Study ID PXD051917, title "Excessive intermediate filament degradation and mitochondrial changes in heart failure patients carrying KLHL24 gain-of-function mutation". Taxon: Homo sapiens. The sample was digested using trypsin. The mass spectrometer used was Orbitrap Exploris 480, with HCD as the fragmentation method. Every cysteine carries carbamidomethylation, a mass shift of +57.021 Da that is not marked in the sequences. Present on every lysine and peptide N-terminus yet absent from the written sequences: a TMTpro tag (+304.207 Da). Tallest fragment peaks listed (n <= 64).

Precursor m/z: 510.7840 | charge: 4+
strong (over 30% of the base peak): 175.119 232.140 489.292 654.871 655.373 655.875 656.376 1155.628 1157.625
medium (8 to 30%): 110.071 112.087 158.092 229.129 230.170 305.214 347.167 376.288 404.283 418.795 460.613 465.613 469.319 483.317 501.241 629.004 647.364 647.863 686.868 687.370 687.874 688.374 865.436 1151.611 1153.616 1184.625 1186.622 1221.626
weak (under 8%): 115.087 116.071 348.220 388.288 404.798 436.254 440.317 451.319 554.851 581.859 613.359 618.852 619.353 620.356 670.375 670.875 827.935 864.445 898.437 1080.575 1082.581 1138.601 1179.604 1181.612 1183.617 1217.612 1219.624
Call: MKQEPVRTDDGR
Chance of being right: 0.90
Explained intensity: 15% | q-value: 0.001 | Protein: Rho-related GTP-binding protein RhoB (RHOB, P62745) | Position in protein: 134-145 | Species: Homo sapiens | Observed mass: 2039.107 Da | Residues the ladder does not order: K2-D9
Fragment ions:
ion	m/z
y1	175.119
y2	232.140
y3	347.167
b1	436.254
y1-NH3	158.092
y8-NH3	898.437
immonium R-NH3	112.087
tag ion	305.214